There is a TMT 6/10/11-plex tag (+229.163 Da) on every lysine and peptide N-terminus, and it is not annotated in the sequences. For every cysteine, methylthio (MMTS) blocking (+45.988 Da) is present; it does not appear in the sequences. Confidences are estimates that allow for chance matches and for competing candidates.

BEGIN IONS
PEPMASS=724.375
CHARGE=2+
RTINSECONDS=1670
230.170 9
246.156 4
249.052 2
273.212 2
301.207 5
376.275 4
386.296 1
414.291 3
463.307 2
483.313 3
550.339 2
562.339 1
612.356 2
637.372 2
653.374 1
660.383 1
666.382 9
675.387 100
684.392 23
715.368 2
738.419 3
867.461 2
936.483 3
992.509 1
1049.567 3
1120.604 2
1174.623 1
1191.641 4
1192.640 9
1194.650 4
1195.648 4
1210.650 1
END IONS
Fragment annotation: 376.275 y(1) +K, 463.307 y(2) +S, 550.339 y(3) +S, 637.372 y(4) +S, 738.419 y(5) +T, 867.461 y(6) +E, 301.207 b(1) +A, 414.291 b(2) +L, 936.483 y(7)-98, 1049.567 y(8)-98, 483.313 b(3)-98, 612.356 b(4)-98, 273.212 a(1), 386.296 a(2), 675.387 prec-98(2+), 715.368 prec-18(2+), 230.170 tag ion
First choice: ALS(ph)ETSSSK [near certain]
PTMs: phosphorylation on S3 | Explained intensity: 69% | Backbone bonds with an ion: 8 of 8 | Species: Mus musculus | Precursor neutral mass: 1446.735 Da | Residues whose order the peaks leave open: none

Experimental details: The sample was sourced from Mus musculus. Experimental condition: strain: C57BL/6J; material: quadriceps muscle; extract: TiO2 phosphopeptide enrichment (acetyl-lysine flow-through); sex: female; mixed groups: young, aged, aged + Corylin, pooled reference. The proteins underwent trypsin digestion. Data acquired on Orbitrap Fusion Lumos.